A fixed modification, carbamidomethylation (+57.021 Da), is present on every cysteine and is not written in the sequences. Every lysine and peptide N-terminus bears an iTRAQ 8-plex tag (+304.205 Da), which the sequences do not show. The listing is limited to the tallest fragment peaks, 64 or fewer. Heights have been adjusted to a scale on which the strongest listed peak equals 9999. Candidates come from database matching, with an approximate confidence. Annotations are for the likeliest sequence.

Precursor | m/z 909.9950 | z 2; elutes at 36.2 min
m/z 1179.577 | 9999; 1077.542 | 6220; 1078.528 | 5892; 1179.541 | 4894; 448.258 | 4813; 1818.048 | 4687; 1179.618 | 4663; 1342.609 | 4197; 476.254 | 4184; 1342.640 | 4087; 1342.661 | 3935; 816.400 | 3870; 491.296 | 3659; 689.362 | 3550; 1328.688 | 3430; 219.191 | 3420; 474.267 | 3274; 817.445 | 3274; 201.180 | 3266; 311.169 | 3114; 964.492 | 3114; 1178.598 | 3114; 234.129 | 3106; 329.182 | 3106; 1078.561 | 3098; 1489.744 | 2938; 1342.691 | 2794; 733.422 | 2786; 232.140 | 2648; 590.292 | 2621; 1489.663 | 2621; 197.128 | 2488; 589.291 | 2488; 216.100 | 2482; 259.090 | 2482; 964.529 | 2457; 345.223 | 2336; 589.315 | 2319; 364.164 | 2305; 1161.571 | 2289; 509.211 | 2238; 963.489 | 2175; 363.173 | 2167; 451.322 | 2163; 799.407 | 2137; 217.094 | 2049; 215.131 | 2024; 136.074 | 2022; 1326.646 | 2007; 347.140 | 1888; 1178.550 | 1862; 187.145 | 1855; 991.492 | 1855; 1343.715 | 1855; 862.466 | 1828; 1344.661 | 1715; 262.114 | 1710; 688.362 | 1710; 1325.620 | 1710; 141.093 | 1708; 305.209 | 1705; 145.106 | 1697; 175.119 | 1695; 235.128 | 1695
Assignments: y1 +K at 451.32, y8 at 1328.69, b1 +W at 491.30, b3 +LE at 733.42, b4 +E at 862.47, b5 +E at 991.49
Call: WLEEEFTEK
Chance of being right: 0.90
Calculated monoisotopic mass: 1817.9661 Da; Error: +5.1 ppm; Bond coverage: 5 of 8; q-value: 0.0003

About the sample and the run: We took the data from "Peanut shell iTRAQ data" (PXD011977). Sample origin: Arachis hypogaea. Conditions of this sample: run type: fraction series; material: shell; extract: high-pH reversed-phase peptide fraction; itraq channels: mixed treatment conditions. Peptides were produced with trypsin as the protease. Instrument: TripleTOF 5600.